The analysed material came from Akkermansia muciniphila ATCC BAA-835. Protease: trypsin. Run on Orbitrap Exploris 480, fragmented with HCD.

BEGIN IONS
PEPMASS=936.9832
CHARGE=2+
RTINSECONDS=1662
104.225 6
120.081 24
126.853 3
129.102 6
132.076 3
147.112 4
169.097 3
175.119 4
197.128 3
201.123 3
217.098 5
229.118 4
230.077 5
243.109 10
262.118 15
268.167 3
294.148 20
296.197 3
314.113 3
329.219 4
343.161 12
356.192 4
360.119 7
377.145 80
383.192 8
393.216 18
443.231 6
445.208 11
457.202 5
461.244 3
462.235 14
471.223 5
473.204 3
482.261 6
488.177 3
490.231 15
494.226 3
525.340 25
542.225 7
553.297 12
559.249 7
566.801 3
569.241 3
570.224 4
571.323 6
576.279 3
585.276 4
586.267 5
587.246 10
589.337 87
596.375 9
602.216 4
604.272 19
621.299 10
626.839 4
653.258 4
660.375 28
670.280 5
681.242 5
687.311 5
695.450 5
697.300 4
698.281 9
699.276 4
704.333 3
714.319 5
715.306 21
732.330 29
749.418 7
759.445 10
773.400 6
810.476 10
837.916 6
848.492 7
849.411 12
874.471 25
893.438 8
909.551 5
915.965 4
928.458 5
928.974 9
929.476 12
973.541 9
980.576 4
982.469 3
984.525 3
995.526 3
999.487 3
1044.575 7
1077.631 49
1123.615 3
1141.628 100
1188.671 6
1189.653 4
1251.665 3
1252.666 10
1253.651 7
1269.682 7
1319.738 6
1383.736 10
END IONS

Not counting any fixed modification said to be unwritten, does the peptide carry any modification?
Yes. To be listed: oxidation on M16.

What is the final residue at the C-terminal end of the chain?
The residue is lysine (K).

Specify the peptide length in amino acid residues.
17 amino acid residues.

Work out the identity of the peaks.
120.081 → immonium F
129.102 → y1-H2O
147.112 → y1
169.097 → internal PA
197.128 → internal PV
201.123 → internal DL-CO
229.118 → internal DL
230.077 → internal ND
243.109 → internal NQ
262.118 → b2
268.167 → internal PAV
294.148 → y2
296.197 → internal PVV
329.219 → y3-CH4SO
343.161 → internal NDL
356.192 → internal LNQ
360.119 → b3-NH3
377.145 → b3
383.192 → internal PAVD
393.216 → y3
443.231 → internal PVVM[Oxidation]
457.202 → internal NDLN
462.235 → a4
471.223 → internal DLNQ
473.204 → b4-NH3
482.261 → internal PAVDV
490.231 → b4
525.340 → y5-CH4SO
553.297 → internal PAVDVA
571.323 → y11++
576.279 → a5
586.267 → b5-H2O
587.246 → b5-NH3
589.337 → y5
596.375 → y6-CH4SO
604.272 → b5
626.839 → y12-NH3++
660.375 → y6
695.450 → y7-CH4SO
704.333 → a6
714.319 → b6-H2O
715.306 → b6-NH3
732.330 → b6
759.445 → y7
810.476 → y8-CH4SO
874.471 → y8
928.458 → precursor-NH3++
973.541 → y9
980.576 → y10-CH4SO
982.469 → b9-NH3
999.487 → b9
1044.575 → y10
1077.631 → y11-CH4SO
1123.615 → y11-H2O
1141.628 → y11
1251.665 → y12-H2O
1252.666 → y12-NH3
1269.682 → y12
1319.738 → y13-CH4SO
1383.736 → y13

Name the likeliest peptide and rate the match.
FNDLNQPAVDVAPVVM[Oxidation]K
Certainty: confident, 99%
Other candidates: none in contention

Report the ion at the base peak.
Ion y11 is the peak at m/z 1141.628: the last 11 residues (PAVDVAPVVMK), charge 1+.

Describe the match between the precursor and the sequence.
The theoretical m/z is 936.9798, which gives an error of +3.6 ppm.